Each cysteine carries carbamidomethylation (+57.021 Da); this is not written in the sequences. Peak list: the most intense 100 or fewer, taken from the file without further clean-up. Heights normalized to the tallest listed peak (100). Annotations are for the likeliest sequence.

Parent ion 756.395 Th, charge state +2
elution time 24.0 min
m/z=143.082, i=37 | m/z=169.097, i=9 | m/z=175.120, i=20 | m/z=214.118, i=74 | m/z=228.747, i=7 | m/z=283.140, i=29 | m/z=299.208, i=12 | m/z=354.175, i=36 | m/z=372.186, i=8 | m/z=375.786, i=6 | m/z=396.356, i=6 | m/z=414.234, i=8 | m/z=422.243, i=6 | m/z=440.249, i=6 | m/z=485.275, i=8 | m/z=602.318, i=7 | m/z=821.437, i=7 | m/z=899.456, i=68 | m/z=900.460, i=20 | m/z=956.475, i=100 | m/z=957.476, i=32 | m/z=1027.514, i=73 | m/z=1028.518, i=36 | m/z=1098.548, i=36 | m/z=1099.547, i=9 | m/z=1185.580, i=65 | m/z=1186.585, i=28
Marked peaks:
143.082,b2
175.120,y1
214.118,b3
414.234,b5
485.275,b6
602.318,y5
899.456,y8
900.460,y8 13C
956.475,y9
957.476,y9 13C
1027.514,y10
1028.518,y10 13C
1098.548,y11
1099.547,y11 13C
1185.580,y12
1186.585,y12 13C
Proposed sequence: AAALSAAGPEAQEAVR
P(correct): 99%
Next best: none close
Modifications: none
Molecular formula: C63H106N20O23
Calculated mass: 1510.7740 Da
Explained intensity: 82%
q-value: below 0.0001
From protein: Sodium export permease protein (CCNA_03407, A0A0H3CBI4)
Position in protein: 83-98
Observed mass: 1510.775 Da

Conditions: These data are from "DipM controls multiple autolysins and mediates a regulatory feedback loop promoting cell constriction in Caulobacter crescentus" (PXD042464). Sample species: Caulobacter vibrioides. Sample conditions: strain: NA1000 derivative; material: cells; extract: anti-FLAG co-immunoprecipitation after formaldehyde crosslinking. Proteolysis was carried out with trypsin. These are HCD spectra acquired on Q Exactive Plus.